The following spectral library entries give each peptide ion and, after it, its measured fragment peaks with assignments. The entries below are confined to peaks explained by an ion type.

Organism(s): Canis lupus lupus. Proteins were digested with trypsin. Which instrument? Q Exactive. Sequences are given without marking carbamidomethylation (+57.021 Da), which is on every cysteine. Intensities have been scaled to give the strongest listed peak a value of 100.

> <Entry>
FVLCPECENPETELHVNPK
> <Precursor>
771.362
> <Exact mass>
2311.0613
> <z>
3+
# mass	INTENSITY	Ion
247.143	100	b2
219.148	96	a2
1163.602	92	y10
896.909	80	y15^2
387.132	34	internal CPE
244.164	34	y2
630.217	32	internal PECEN
358.208	31	y3
937.508	29	y8
274.121	29	internal LC
360.227	28	b3
594.335	24	y5
516.174	22	internal PECE
227.102	22	internal PE
1277.645	20	y11
976.919	18	y16^2
888.399	18	y15-NH3^2
582.304	14	y10^2
246.126	14	internal LC-CO
836.463	13	y7
783.860	13	y13^2
457.277	13	y4
1566.715	13	y13
199.107	11	internal PE-CO
226.154	11	y2-H2O
1066.556	10	y9
968.414	10	y16-NH3^2
520.257	9	b4
1406.693	9	y12
775.341	9	y13-NH3^2
887.903	8	y15-H2O^2
290.081	7	internal EC
1146.586	7	y10-NH3
1792.827	7	y15
848.386	7	y14^2
341.182	7	y3-NH3
651.621	7	y16^3
1145.598	6	y10-H2O
212.103	6	internal NP
573.305	5	y10-H2O^2
639.326	5	y11^2
492.261	5	a4
Match confidence: firm

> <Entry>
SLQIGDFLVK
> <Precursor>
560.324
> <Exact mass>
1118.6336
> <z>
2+
# mass	INTENSITY	Ion
86.097	100	immonium L/I
173.128	55	a2
101.071	30	immonium Q
147.112	25	y1
678.380	25	y6
120.080	24	immonium F
201.123	21	b2
84.081	15	immonium K-NH3
791.464	14	y7
451.259	13	y8-H2O^2
902.497	13	y8-NH3
312.154	12	b3-NH3
84.045	12	immonium Q-NH3
129.102	11	y1-H2O
130.086	10	y1-NH3
919.517	10	y8
329.180	9	b3
433.206	8	internal IGDF
506.332	8	y4
246.181	7	y2
320.123	6	internal GDF
359.262	4	y3
425.238	3	b4-NH3
88.040	3	immonium D
621.356	3	y5
Match confidence: firm

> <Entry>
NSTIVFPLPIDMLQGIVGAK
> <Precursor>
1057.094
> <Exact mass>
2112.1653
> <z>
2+
# mass	INTENSITY	Ion
1451.833	100	y14
398.202	49	b4-H2O
1241.692	41	y12
1598.904	40	y15
285.119	37	b3-H2O
416.213	26	b4
202.082	20	b2
303.129	16	b3
515.285	14	b5
1697.973	13	y16
544.345	11	y6
497.271	11	b5-H2O
621.349	10	y12^2
1031.551	9	y10
399.195	8	b4-NH3
275.134	8	a3
183.149	7	internal PL-CO
916.524	7	y9
800.454	7	y15^2 M+1
785.490	7	y8
570.296	6	internal PIDML
672.404	6	y7
799.956	5	y15^2
314.206	5	internal TIV
215.138	5	internal TI
1354.775	5	y13
645.329	5	b6-NH3
245.127	4	internal FP
374.238	4	y4
498.261	4	b5-NH3
275.168	4	y3
655.380	4	y7-NH3
187.144	4	internal TI-CO
726.424	4	y14^2
211.144	3	internal PL
644.335	3	b6-H2O
457.210	3	internal PIDM
184.071	2	b2-H2O
Match confidence: firm

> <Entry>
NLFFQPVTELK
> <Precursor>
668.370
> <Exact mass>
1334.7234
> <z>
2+
# mass	INTENSITY	Ion
200.139	100	a2
686.407	80	y6
120.081	53	immonium F
228.133	41	b2
1108.601	39	y9
961.533	38	y8
375.201	37	b3
797.438	23	y7-NH3
490.285	17	y4
226.118	16	internal QP
183.112	16	internal VT-H2O
427.217	12	internal PVTE
540.302	10	internal PVTEL
101.071	10	immonium Q
267.148	10	internal FF-CO
814.463	9	y7
796.455	8	y7-H2O
276.133	8	internal FQ
260.196	8	y2
147.112	7	y1
423.201	6	internal FFQ
129.102	5	y1-H2O
295.144	5	internal FF
357.190	5	b3-H2O
389.239	5	y3
197.128	4	internal PV
298.176	4	internal PVT
233.164	4	internal LF-CO
358.175	4	b3-NH3
589.351	4	y5
280.165	3	internal PVT-H2O
130.086	3	y1-NH3
231.097	3	internal TE
344.180	3	internal TEL
371.227	3	y3-H2O
261.158	2	internal LF
201.123	2	internal VT
169.133	2	internal PV-CO
399.225	2	y7-NH3^2
325.186	2	internal QPV
198.123	2	internal QP-CO
347.208	2	a3
426.232	2	internal QPVT
102.055	2	immonium E
398.732	2	y7-H2O^2
211.107	2	b2-NH3
242.185	1	y2-H2O
Match confidence: firm

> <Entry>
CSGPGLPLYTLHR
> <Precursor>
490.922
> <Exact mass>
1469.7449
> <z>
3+
# mass	INTENSITY	Ion
689.371	100	y5
899.507	84	y7
136.075	56	immonium Y
526.308	53	y4
802.455	37	y6
572.248	36	b6
175.118	33	y1
183.148	31	internal LP-CO
450.256	24	y7^2
127.086	23	internal GP-CO
425.261	22	y3
211.143	21	internal LP
212.102	20	internal GPG
155.081	19	internal GP
268.165	18	internal PGL
133.043	18	a1
220.074	18	a2
554.238	16	b6-H2O
312.177	15	y2
544.252	15	a6
459.163	15	b5
143.117	12	internal GL-CO
325.186	10	internal GPGL
110.071	10	immonium H
248.069	9	b2
305.090	8	b3
287.080	6	b3-H2O
345.189	6	y5^2
295.150	6	y2-NH3
672.347	5	y5-NH3
441.153	5	b5-H2O
1069.616	5	y9
669.298	5	b7
782.385	5	b8
158.092	4	y1-NH3
754.388	4	a8
171.112	4	internal GL
583.833	4	y10^2
784.438	4	y6-H2O
299.134	4	internal SGPG
Match confidence: firm